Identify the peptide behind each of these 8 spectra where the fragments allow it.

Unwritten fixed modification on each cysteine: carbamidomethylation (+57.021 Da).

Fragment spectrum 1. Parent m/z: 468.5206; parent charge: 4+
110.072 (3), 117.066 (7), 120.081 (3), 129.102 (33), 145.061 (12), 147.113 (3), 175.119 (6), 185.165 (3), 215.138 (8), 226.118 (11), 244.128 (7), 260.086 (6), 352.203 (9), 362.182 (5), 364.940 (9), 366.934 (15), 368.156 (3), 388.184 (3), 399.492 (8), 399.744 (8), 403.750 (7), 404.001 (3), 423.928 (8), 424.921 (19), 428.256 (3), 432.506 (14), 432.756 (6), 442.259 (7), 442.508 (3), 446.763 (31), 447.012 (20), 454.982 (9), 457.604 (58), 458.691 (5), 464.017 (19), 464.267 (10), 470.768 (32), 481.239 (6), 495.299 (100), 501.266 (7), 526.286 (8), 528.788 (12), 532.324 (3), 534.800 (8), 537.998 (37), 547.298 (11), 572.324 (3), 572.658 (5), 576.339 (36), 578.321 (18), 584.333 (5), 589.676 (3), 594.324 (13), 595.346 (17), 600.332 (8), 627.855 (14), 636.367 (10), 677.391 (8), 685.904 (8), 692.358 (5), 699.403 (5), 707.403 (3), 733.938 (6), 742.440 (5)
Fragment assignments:
- 175.119: y1
- 547.298: y4
- 352.203: y5²⁺
- 636.367: y10²⁺
- 685.904: y11²⁺
- 457.604: y11³⁺
- 742.440: y12²⁺
- 495.299: y12³⁺
- 537.998: y13³⁺
- 403.750: y13⁴⁺
- 576.339: y14³⁺
- 432.506: y14⁴⁺
- 595.346: y15³⁺
- 446.763: y15⁴⁺
- 145.061: b2
- 260.086: b3
- 388.184: b4
- 501.266: b5
- 600.332: b6
- 699.403: b7
- 442.259: b12³⁺
- 528.788: y8-NH3²⁺
- 578.321: y9-NH3²⁺
- 627.855: y10-NH3²⁺
- 677.391: y11-NH3²⁺
- 733.938: y12-NH3²⁺
- 117.066: a2
- 464.017: prec-H2O⁴⁺
- 464.267: prec-NH3⁴⁺
- 244.128: int(DK)
- 120.081: imm(F)
- 404.001: y13⁴⁺+i
- 432.756: y14⁴⁺+i
- 447.012: y15⁴⁺+i
Proposed peptides: {"SGDKIVVVVRDRPFQR": "99%"}
Modifications: none
Backbone bonds with an ion: 10 of 15
Organism: Homo sapiens

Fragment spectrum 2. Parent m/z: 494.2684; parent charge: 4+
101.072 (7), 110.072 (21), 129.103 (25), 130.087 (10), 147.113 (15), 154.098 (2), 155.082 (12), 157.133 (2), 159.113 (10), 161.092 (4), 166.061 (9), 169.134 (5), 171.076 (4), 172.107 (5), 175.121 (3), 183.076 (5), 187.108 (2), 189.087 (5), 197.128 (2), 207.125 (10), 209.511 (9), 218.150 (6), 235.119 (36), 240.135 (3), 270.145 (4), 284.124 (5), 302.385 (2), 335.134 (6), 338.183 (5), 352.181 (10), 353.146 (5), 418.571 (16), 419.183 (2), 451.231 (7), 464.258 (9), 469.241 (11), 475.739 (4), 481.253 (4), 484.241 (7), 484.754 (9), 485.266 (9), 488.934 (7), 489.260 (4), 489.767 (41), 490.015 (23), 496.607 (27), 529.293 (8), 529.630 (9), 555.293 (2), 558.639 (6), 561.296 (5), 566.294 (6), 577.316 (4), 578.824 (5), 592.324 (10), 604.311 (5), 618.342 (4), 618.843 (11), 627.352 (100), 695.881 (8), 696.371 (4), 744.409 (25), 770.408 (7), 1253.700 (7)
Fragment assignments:
- 147.113: y1
- 604.311: y5
- 529.293: y9²⁺
- 578.824: y10²⁺
- 1253.700: y11
- 627.352: y11²⁺
- 418.571: y11³⁺
- 695.881: y12²⁺
- 464.258: y12³⁺
- 744.409: y13²⁺
- 496.607: y13³⁺
- 529.630: y14³⁺
- 558.639: y15³⁺
- 592.324: y16³⁺
- 129.103: y1-H2O
- 130.087: y1-NH3
- 618.342: y11-H2O²⁺
- 618.843: y11-NH3²⁺
- 183.076: b2-NH3
- 284.124: b3-NH3
- 469.241: b5-H2O
- 566.294: b6-H2O
- 352.181: b7-H2O²⁺
- 101.072: a1
- 172.107: a2
- 489.767: prec-H2O⁴⁺
- 490.015: prec-NH3⁴⁺
- 159.113: int(SV-CO)
- 161.092: int(TS-CO)
- 169.134: int(VP-CO)
- 171.076: int(TS-H2O)
- 187.108: int(SV)
- 189.087: int(TS)
- 197.128: int(VP)
- 207.125: int(PH-CO)
- 235.119: int(PH)
- 110.072: imm(H)
Proposed peptides: {"QATSVPHPVSRPLNNTQK": "99%"}
Modifications: none
Backbone bonds with an ion: 10 of 17
Organism: Homo sapiens

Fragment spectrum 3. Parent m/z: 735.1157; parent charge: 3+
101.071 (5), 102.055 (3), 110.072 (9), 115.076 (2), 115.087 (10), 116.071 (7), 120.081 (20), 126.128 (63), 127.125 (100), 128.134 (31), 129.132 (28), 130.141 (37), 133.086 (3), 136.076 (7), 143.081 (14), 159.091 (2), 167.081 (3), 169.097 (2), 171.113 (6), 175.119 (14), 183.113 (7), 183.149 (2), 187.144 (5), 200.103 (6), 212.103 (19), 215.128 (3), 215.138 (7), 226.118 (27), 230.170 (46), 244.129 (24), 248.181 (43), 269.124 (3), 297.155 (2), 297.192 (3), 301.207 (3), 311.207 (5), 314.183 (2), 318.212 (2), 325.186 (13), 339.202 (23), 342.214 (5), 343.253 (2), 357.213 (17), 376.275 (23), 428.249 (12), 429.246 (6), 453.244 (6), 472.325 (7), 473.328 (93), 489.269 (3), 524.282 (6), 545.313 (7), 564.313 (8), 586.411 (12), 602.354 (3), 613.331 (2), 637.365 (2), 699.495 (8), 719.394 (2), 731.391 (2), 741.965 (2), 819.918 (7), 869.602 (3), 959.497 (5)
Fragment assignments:
- 143.081: b1
- 244.129: b2
- 357.213: b3
- 428.249: b4
- 613.331: b6
- 102.055: y1-H2O
- 116.071: y2-NH3²⁺
- 226.118: b2-H2O
- 339.202: b3-H2O
- 115.087: a1
- 101.071: imm(Q)
Proposed peptides: {"(carb)-VTIAQGGVLPNIQAVLLPKKT": "90%"}
Modifications: carbamylation on the N-terminus
Backbone bonds with an ion: 5 of 20

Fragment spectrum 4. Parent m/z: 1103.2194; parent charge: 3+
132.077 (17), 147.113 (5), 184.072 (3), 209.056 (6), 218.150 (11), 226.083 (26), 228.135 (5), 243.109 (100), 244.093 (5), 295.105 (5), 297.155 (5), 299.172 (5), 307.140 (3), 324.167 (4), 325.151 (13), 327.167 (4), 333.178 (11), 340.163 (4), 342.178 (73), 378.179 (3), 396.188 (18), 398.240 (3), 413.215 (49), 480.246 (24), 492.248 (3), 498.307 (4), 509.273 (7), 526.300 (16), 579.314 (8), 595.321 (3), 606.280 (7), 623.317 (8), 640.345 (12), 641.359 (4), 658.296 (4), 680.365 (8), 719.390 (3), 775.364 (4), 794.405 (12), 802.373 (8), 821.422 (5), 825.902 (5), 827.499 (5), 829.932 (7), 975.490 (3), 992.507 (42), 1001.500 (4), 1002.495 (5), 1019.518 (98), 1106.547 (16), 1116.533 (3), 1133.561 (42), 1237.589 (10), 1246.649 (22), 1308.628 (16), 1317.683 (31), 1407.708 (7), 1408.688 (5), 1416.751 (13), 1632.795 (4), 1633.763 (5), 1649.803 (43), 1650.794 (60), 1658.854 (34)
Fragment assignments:
- 147.113: y1
- 218.150: y2
- 333.178: y3
- 480.246: y4
- 579.314: y5
- 680.365: y6
- 794.405: y7
- 1019.518: y9
- 1133.561: y10
- 595.321: b10²⁺
- 1246.649: b11
- 1001.500: y9-H2O
- 1002.495: y9-NH3
- 1116.533: y10-NH3
- 244.093: int(GDA)
- 299.172: int(QVA)
- 340.163: int(NPQ)
- 342.178: int(NQV)
- 413.215: int(NQVA)
Proposed peptides: {"(carb)-VAFTDTERLIGDAAKNQVAMNPQNTVFDAK": "90%"}
Modifications: carbamylation on the N-terminus
Backbone bonds with an ion: 11 of 29
Organism: Homo sapiens

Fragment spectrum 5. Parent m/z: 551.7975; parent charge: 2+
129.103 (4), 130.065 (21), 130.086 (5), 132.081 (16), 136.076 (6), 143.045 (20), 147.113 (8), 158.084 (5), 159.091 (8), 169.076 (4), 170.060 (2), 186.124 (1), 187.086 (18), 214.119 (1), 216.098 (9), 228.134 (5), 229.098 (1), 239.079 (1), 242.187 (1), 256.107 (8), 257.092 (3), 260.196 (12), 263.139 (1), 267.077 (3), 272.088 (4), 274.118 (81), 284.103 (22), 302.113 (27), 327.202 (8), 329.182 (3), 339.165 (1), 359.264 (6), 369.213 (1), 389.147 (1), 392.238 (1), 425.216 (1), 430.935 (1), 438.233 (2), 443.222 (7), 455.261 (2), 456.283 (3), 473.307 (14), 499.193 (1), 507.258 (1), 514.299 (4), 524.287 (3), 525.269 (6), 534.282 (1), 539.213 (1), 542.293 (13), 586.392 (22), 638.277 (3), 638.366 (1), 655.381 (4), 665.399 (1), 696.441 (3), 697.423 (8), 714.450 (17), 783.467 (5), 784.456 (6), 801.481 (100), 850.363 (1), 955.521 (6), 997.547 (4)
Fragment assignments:
- 147.113: y1
- 260.196: y2
- 359.264: y3
- 473.307: y4
- 586.392: y5
- 714.450: y6
- 801.481: y7
- 302.113: b2
- 389.147: b3
- 129.103: y1-H2O
- 130.086: y1-NH3
- 242.187: y2-H2O
- 456.283: y4-NH3
- 697.423: y6-NH3
- 783.467: y7-H2O
- 784.456: y7-NH3
- 392.238: y7-H2O²⁺
- 284.103: b2-H2O
- 499.193: b4-H2O
- 274.118: a2
- 186.124: int(NV-CO)
- 214.119: int(NV)
- 216.098: int(SQ)
- 228.134: int(LN)
- 327.202: int(LNV)
- 329.182: int(SQL)
- 443.222: int(SQLN)
- 455.261: int(QLNV)
- 159.091: imm(W)
Proposed peptides: {"DWSQLNVLK": "99%"}
Modifications: none
Backbone bonds with an ion: 7 of 8
Organism: Homo sapiens

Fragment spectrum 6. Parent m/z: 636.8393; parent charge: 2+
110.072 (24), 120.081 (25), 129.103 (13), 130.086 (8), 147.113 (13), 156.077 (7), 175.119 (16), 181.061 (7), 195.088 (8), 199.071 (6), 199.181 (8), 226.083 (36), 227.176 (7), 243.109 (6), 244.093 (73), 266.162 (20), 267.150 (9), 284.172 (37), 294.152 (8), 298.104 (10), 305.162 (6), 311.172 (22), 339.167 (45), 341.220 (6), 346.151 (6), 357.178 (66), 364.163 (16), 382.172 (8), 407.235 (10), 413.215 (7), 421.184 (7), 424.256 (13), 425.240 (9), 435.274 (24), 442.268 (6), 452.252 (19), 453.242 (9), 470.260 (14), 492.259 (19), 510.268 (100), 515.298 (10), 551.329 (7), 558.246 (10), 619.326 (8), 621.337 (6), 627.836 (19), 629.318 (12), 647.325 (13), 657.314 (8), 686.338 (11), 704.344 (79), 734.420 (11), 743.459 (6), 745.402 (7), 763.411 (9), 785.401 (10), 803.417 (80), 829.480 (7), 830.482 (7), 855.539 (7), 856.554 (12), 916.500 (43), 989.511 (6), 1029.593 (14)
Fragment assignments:
- 147.113: y1
- 284.172: y2
- 413.215: y3
- 510.268: y4
- 647.325: y5
- 704.344: y6
- 803.417: y7
- 916.500: y8
- 1029.593: y9
- 515.298: y9²⁺
- 244.093: b2
- 357.178: b3
- 470.260: b4
- 763.411: b7
- 989.511: b9
- 129.103: y1-H2O
- 130.086: y1-NH3
- 266.162: y2-H2O
- 492.259: y4-H2O
- 629.318: y5-H2O
- 686.338: y6-H2O
- 785.401: y7-H2O
- 226.083: b2-H2O
- 339.167: b3-H2O
- 452.252: b4-H2O
- 745.402: b7-H2O
- 442.268: a4
- 627.836: prec-H2O²⁺
- 195.088: int(GH)
- 199.181: int(LL-CO)
- 227.176: int(LL)
- 341.220: int(NLL)
- 346.151: int(HPE-H2O)
- 364.163: int(HPE)
- 421.184: int(GHPE)
- 110.072: imm(H)
Proposed peptides: {"Q(deam)NLLVGHPEHK": "75%", "QN(deam)LLVGHPEHK": "20%"}
Organism: Homo sapiens

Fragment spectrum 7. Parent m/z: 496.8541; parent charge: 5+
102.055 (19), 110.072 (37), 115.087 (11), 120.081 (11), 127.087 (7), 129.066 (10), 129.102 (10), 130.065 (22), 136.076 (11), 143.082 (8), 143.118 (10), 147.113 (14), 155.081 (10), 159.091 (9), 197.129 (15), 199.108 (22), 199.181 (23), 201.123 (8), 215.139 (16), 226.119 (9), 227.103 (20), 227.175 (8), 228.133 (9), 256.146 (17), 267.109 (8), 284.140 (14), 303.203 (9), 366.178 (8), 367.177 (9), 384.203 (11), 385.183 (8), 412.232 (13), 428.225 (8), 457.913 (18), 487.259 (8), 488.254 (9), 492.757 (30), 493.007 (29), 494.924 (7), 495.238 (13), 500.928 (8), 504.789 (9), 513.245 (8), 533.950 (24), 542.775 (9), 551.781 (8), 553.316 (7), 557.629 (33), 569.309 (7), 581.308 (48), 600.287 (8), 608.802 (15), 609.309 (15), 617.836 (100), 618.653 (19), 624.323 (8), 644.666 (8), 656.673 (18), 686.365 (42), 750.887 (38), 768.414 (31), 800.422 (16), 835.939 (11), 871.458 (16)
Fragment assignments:
- 504.789: y8²⁺
- 569.309: y9²⁺
- 617.836: y10²⁺
- 686.365: y11²⁺
- 457.913: y11³⁺
- 750.887: y12²⁺
- 500.928: y12³⁺
- 800.422: y13²⁺
- 533.950: y13³⁺
- 835.939: y14²⁺
- 557.629: y14³⁺
- 871.458: y15²⁺
- 581.308: y15³⁺
- 624.323: y16³⁺
- 656.673: y17³⁺
- 129.066: b2
- 226.119: b3
- 513.245: b5
- 495.238: b5-H2O
- 115.087: int(AA-CO)
- 127.087: int(GP-CO)
- 143.082: int(AA)
- 155.081: int(GP)
- 199.108: int(TP)
- 227.103: int(PE)
- 256.146: int(PW-CO)
- 267.109: int(EH)
- 284.140: int(PW)
- 366.178: int(VEH)
- 102.055: imm(E)
- 110.072: imm(H)
- 159.091: imm(W)
Proposed peptides: {"AGPWTPEAAVEHPEAVRQLHRE": "99%"}
Modifications: none
Backbone bonds with an ion: 12 of 21
Organism: Homo sapiens

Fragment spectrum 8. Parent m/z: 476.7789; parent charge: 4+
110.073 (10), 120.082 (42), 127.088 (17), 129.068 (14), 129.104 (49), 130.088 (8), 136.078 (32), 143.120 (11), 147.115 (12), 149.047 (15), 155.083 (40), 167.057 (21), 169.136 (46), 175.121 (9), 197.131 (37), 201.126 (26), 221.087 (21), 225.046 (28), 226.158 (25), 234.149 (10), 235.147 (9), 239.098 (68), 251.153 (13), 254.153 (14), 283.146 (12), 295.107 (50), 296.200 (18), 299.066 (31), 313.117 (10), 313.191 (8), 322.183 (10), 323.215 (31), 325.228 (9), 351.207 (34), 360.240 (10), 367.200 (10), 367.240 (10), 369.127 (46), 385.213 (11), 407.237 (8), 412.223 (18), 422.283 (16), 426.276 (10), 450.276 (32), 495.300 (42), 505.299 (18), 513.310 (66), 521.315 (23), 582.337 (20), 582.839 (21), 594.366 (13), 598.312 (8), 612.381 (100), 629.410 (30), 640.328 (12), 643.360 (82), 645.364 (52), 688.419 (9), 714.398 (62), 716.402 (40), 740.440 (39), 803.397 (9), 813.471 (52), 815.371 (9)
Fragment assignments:
- 582.839: y12²⁺
- 226.158: b2
- 313.191: b3
- 426.276: b4
- 513.310: b5
- 612.381: b6
- 740.440: b7
- 495.300: b5-H2O
- 594.366: b6-H2O
Proposed peptides: {"KPSLSVQPGPVVAPGEKLT": "90%"}
Modifications: none
Backbone bonds with an ion: 6 of 18
Organism: Homo sapiens

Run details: Source species: Homo sapiens. The experiment used HCD for fragmentation.